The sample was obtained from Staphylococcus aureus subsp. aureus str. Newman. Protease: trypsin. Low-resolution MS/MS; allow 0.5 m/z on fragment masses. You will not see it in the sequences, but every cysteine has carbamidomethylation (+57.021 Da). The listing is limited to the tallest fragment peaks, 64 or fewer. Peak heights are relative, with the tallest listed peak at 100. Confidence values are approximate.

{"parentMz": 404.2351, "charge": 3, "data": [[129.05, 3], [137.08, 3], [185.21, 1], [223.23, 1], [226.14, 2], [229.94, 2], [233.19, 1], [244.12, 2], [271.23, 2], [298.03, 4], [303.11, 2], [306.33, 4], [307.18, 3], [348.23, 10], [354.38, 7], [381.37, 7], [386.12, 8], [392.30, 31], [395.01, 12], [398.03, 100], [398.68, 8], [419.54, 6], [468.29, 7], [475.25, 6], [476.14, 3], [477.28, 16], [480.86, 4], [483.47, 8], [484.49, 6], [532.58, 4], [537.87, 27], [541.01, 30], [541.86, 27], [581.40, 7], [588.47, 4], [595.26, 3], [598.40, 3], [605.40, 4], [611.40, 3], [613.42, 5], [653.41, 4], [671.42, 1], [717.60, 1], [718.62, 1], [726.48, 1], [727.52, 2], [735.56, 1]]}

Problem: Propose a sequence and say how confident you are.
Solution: K[Label:13C(6)15N(2)]LAEYLSVNR[Label:13C(6)15N(4)]
ID confidence: high, 99%
Runners-up: none

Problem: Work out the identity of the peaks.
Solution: 537.87 y9^2+, 468.29 y4-17, 613.42 b5, 598.40 y5, 726.48 b6

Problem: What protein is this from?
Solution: GntR family transcriptional regulator (G6Y24_13935, A0A6M1XU96), residues 40 to 49.

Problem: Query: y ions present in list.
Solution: y5 and y9.

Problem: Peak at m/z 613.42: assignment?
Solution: mz=613.42; ion=b5; description=the first 5 residues (KLAEY), charge 1+

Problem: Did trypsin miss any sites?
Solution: It has none.